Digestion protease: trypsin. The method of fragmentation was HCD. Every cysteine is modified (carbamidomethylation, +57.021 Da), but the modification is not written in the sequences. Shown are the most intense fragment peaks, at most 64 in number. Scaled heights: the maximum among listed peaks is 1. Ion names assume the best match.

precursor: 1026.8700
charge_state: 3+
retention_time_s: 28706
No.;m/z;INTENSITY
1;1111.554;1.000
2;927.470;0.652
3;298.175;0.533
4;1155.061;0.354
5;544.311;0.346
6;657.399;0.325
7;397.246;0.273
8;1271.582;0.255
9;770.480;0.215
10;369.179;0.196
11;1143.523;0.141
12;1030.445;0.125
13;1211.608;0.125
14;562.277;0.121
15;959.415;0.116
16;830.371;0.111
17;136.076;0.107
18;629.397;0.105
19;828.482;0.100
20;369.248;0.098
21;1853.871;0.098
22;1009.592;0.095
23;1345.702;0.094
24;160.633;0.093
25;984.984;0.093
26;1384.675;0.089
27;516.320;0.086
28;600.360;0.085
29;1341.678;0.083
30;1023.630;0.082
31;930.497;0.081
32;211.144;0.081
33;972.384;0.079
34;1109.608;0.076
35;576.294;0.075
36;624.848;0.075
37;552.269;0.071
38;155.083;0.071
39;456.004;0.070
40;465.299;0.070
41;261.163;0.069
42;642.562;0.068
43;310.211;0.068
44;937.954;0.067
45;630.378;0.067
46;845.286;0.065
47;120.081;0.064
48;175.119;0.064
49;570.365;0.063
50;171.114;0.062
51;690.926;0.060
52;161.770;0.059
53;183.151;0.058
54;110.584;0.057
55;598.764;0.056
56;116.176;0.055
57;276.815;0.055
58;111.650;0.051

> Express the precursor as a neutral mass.
It comes to 3077.588 Da, via (m/z − 1.00728) × 3.

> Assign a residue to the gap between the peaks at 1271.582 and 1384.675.
The match is leucine or isoleucine (L/I): gap 113.093, residue mass 113.084.

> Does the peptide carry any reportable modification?
No, there is none to report.

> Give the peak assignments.
mz,ion
175.119,y1 +R
562.277,y5
830.371,y7 +HM
959.415,y8 +E
1030.445,y9 +A
1143.523,y10 +L
1271.582,y11 +Q
1384.675,y12 +L
927.470,y17++
984.984,y18++ +D
1111.554,y21++ +PGV
1155.061,y22++ +S
1211.608,y23++ +L
1341.678,y25++ +FI
298.175,b3 +SPL
397.246,b4 +V
544.311,b5 +F
657.399,b6 +I
770.480,b7 +L
369.248,a4
516.320,a5
629.397,a6
155.083,int. PG
211.144,int. PL
310.211,int. PLV
570.365,int. PLVFI
120.081,immonium F

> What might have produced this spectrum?
SPLVFILSPGVDPTSALLQLAEHMGMAQR
Confidence: good, 90%

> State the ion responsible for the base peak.
The signal at m/z 1111.554 corresponds to y21++, namely the last 21 residues (PGVDPTSALLQLAEHMGMAQR), charge 2+.